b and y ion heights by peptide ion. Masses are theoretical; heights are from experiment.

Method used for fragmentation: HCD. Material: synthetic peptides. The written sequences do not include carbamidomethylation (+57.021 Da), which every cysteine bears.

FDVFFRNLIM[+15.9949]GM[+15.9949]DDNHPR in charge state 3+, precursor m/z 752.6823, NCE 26
peak_mz=175.119 | intensity=20 | ion=y1
peak_mz=262.140 | intensity=6 | ion=y4++
peak_mz=263.103 | intensity=27 | ion=b2
peak_mz=272.172 | intensity=100 | ion=y2
peak_mz=362.171 | intensity=27 | ion=b3
peak_mz=377.167 | intensity=5 | ion=y6++
peak_mz=479.196 | intensity=6 | ion=y8++
peak_mz=520.272 | intensity=23 | ion=b8++
peak_mz=523.274 | intensity=6 | ion=y4
peak_mz=552.714 | intensity=15 | ion=y9++
peak_mz=576.814 | intensity=5 | ion=b9++
peak_mz=638.300 | intensity=7 | ion=y5
peak_mz=650.331 | intensity=6 | ion=b10++
peak_mz=800.870 | intensity=7 | ion=y13++
peak_mz=874.404 | intensity=27 | ion=y14++
peak_mz=926.452 | intensity=8 | ion=b7
peak_mz=947.938 | intensity=49 | ion=y15++
peak_mz=957.384 | intensity=34 | ion=y8
peak_mz=992.938 | intensity=20 | ion=b16++
peak_mz=997.472 | intensity=32 | ion=y16++
peak_mz=1039.536 | intensity=30 | ion=b8
peak_mz=1054.986 | intensity=20 | ion=y17++
peak_mz=1104.420 | intensity=21 | ion=y9
peak_mz=1152.620 | intensity=27 | ion=b9

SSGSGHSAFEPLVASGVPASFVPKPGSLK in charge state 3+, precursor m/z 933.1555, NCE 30
peak_mz=147.113 | intensity=4 | ion=y1
peak_mz=175.071 | intensity=2 | ion=b2
peak_mz=501.303 | intensity=24 | ion=y5
peak_mz=513.205 | intensity=2 | ion=b6
peak_mz=522.723 | intensity=30 | ion=b11++
peak_mz=530.313 | intensity=6 | ion=y10++
peak_mz=565.832 | intensity=4 | ion=y11++
peak_mz=579.265 | intensity=37 | ion=b12++
peak_mz=614.358 | intensity=59 | ion=y12++
peak_mz=628.799 | intensity=46 | ion=b13++
peak_mz=629.398 | intensity=2 | ion=y6
peak_mz=664.318 | intensity=18 | ion=b14++
peak_mz=671.274 | intensity=5 | ion=b8
peak_mz=707.833 | intensity=3 | ion=b15++
peak_mz=726.451 | intensity=61 | ion=y7
peak_mz=736.344 | intensity=6 | ion=b16++
peak_mz=771.438 | intensity=3 | ion=y16++
peak_mz=785.878 | intensity=3 | ion=b17++
peak_mz=825.519 | intensity=10 | ion=y8
peak_mz=947.385 | intensity=41 | ion=b10
peak_mz=972.588 | intensity=5 | ion=y9
peak_mz=1044.438 | intensity=3 | ion=b11
peak_mz=1059.620 | intensity=12 | ion=y10
peak_mz=1130.657 | intensity=7 | ion=y11
peak_mz=1157.522 | intensity=26 | ion=b12
peak_mz=1227.710 | intensity=100 | ion=y12
peak_mz=1256.591 | intensity=10 | ion=b13
peak_mz=1326.778 | intensity=3 | ion=y13
peak_mz=1327.628 | intensity=5 | ion=b14
peak_mz=1383.799 | intensity=6 | ion=y14
peak_mz=1470.832 | intensity=5 | ion=y15
peak_mz=1471.681 | intensity=7 | ion=b16
peak_mz=1541.869 | intensity=4 | ion=y16
peak_mz=1570.750 | intensity=15 | ion=b17

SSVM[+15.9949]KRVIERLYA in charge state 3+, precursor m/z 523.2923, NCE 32
peak_mz=175.071 | intensity=37 | ion=b2
peak_mz=253.118 | intensity=5 | ion=y2
peak_mz=274.140 | intensity=5 | ion=b3
peak_mz=353.189 | intensity=8 | ion=b6++
peak_mz=402.723 | intensity=2 | ion=b7++
peak_mz=421.175 | intensity=3 | ion=b4
peak_mz=432.253 | intensity=8 | ion=y7++
peak_mz=459.266 | intensity=4 | ion=b8++
peak_mz=510.303 | intensity=20 | ion=y8++
peak_mz=522.303 | intensity=6 | ion=y4
peak_mz=574.351 | intensity=49 | ion=y9++
peak_mz=601.837 | intensity=3 | ion=b10++
peak_mz=647.869 | intensity=94 | ion=y10++
peak_mz=651.346 | intensity=13 | ion=y5
peak_mz=658.379 | intensity=1 | ion=b11++
peak_mz=697.403 | intensity=100 | ion=y11++
peak_mz=739.911 | intensity=1 | ion=b12++
peak_mz=740.919 | intensity=40 | ion=y12++
peak_mz=764.430 | intensity=9 | ion=y6
peak_mz=863.499 | intensity=8 | ion=y7

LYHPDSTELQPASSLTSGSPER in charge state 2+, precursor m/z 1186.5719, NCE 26
peak_mz=401.214 | intensity=7 | ion=y3
peak_mz=414.214 | intensity=100 | ion=b3
peak_mz=626.293 | intensity=16 | ion=b5
peak_mz=943.416 | intensity=10 | ion=b8
peak_mz=979.969 | intensity=27 | ion=y19++
peak_mz=1048.498 | intensity=55 | ion=y20++
peak_mz=1056.500 | intensity=15 | ion=b9
peak_mz=1184.558 | intensity=37 | ion=b10
peak_mz=1188.585 | intensity=70 | ion=y12
peak_mz=1316.644 | intensity=11 | ion=y13
peak_mz=1659.818 | intensity=9 | ion=y16
peak_mz=1746.850 | intensity=11 | ion=y17
peak_mz=1958.930 | intensity=47 | ion=y19